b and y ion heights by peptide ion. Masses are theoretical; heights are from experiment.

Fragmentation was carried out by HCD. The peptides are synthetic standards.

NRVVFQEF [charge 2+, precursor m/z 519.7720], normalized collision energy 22
166.09 87 y1
271.15 5 b2
295.13 21 y2
308.68 4 b5^2
370.22 7 b3
372.71 19 b6^2
423.19 6 y3
437.23 40 b7^2
469.29 72 b4
570.26 18 y4
616.36 54 b5
744.42 100 b6
768.39 4 y6
873.46 83 b7

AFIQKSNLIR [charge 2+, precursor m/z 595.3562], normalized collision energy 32
175.12 33 y1
219.11 94 b2
288.20 9 y2
332.20 24 b3
365.73 8 y6^2
401.29 6 y3
429.76 16 y7^2
451.76 1 b8^2
486.30 52 y8^2
515.33 15 y4
559.84 27 y9^2
588.35 1 b5
602.36 97 y5
675.38 3 b6
730.46 100 y6
789.43 1 b7
858.52 95 y7
902.51 2 b8
971.60 36 y8
1118.67 1 y9

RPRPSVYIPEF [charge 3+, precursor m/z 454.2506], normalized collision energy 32
166.09 72 y1
254.16 1 b2
295.13 1 y2
297.68 2 b5^2
347.21 9 b6^2
392.18 5 y3
410.26 1 b3
428.74 96 b7^2
485.29 100 b8^2
533.81 14 b9^2
598.33 43 b10^2
693.42 3 b6
856.48 16 b7
969.56 5 b8

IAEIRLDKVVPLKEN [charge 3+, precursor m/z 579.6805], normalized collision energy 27
133.06 10 y1
185.13 21 b2
262.10 2 y2
300.67 19 y5^2
314.17 7 b3
350.21 7 y6^2
390.20 7 y3
463.79 6 y8^2
470.28 9 b8^2
503.28 3 y4
519.82 41 b9^2
569.35 61 b10^2
600.34 100 y5
674.42 4 b12^2
699.40 26 y6
712.44 10 y12^2
738.47 8 b13^2
776.96 31 y13^2
798.47 7 y7
802.99 3 b14^2
811.47 9 b7
812.48 45 y14^2
939.56 15 b8
1038.63 6 b9
1137.70 6 b10

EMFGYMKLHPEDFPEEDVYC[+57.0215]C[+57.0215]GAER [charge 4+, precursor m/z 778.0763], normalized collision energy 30
175.12 20 y1
261.09 16 b2
296.63 3 y5^2
304.16 5 y2
375.20 5 y3
376.64 23 y6^2
432.22 30 y4
458.18 27 y7^2
592.25 71 y5
628.24 3 b5
739.83 10 b12^2
752.28 100 y6
813.36 23 b13^2
861.89 5 b14^2
915.34 100 y7
926.41 23 b15^2
990.93 8 b16^2
1000.46 4 b8
1014.41 7 y8
1048.44 85 b17^2
1097.98 11 b18^2
1129.44 5 y9
1137.52 12 b9
1363.62 3 b11
1478.64 5 b12
1625.71 4 b13

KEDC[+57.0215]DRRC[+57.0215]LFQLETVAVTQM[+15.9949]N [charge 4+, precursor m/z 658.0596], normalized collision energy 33
133.06 71 y1
187.09 1 b3^2
258.14 1 b2
280.10 100 y2
373.17 2 b3
408.15 9 y3
460.88 1 b10^3
503.56 18 b11^3
509.20 10 y4
541.26 9 b12^3
560.73 1 b8^2
584.27 25 b13^3
608.27 3 y5
617.28 1 b9^2
617.95 33 b14^3
648.23 7 b5
650.98 8 b15^3
674.66 15 b16^3
679.31 3 y6
690.81 5 b10^2
707.68 1 b17^3
741.36 6 b18^3
754.84 15 b11^2
778.38 2 y7
811.38 10 b12^2
875.90 23 b13^2
913.45 5 y15^2
926.43 27 b14^2
975.96 25 b15^2
1011.48 49 b16^2
1061.01 10 b17^2
1111.54 3 b18^2
1175.57 1 b19^2

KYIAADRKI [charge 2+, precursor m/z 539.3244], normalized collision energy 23
405.25 29 b3
473.78 49 b8^2
475.28 48 y8^2
602.36 48 y5
662.35 25 b6
673.40 88 y6
786.48 95 y7
949.55 100 y8

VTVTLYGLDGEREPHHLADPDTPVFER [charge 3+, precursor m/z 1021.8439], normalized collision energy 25
175.12 10 y1
401.24 6 b4
514.32 7 b5
677.39 4 b6
698.85 12 y12^2
748.40 29 y6
815.90 18 y14^2
834.42 9 b15^2
902.95 23 b16^2
958.47 7 y16^2
959.49 26 b17^2
960.48 76 y8
962.52 8 b9
995.01 12 b18^2
1051.51 27 y18^2
1052.53 100 b19^2
1075.51 12 y9
1109.02 15 y19^2
1146.54 14 y10
1158.57 15 b21^2
1194.07 18 y21^2
1275.60 18 y22^2
1304.68 4 b12
1332.15 6 y23^2
1382.67 8 y24^2
1432.20 6 y25^2
1433.73 10 b13

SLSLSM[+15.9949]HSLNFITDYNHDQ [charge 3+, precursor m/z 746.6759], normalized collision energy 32
201.12 47 b2
288.16 13 b3
399.16 32 y3
513.21 16 y4
543.77 12 b10^2
617.30 68 b11^2
676.27 24 y5
791.30 27 y6
802.36 4 y13^2
859.40 5 b8
892.34 100 y7
972.48 7 b9
1005.43 18 y8
1086.52 27 b10
1233.59 29 b11

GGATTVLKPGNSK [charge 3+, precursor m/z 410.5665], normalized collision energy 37
115.05 12 b2
147.11 5 y1
186.09 5 b3
234.14 7 y2
251.63 6 y5^2
287.14 1 b4
315.68 2 y6^2
348.19 7 y3
372.22 2 y7^2
388.18 3 b5
405.21 13 y4
421.76 3 y8^2
472.28 3 y9^2
502.26 100 y5
522.81 1 y10^2
630.36 19 y6
743.44 13 y7
825.48 1 b9
842.51 4 y8
943.56 1 y9

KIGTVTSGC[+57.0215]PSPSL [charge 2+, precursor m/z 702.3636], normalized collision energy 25
132.10 1 y1
219.13 4 y2
242.19 2 b2
299.21 1 b3
316.19 100 y3
400.26 2 b4
403.22 3 y4
452.73 1 b9^2
499.32 6 b5
500.27 21 y5
544.77 4 b11^2
593.30 3 b12^2
600.37 4 b6
636.82 6 b13^2
660.30 2 y6
687.40 3 b7
717.32 1 y7
744.43 2 b8
804.36 2 y8
904.46 16 b9
1001.51 1 b10
1004.47 1 y10
1088.54 33 b11
1105.52 1 y11
1162.54 1 y12
1272.63 1 b13

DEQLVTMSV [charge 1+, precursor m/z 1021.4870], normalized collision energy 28
205.12 3 y2
245.08 12 b2
336.16 3 y3
373.14 100 b3
437.21 3 y4
486.22 95 b4
536.27 2 y5
585.29 31 b5
686.34 20 b6
817.38 6 b7
904.41 4 b8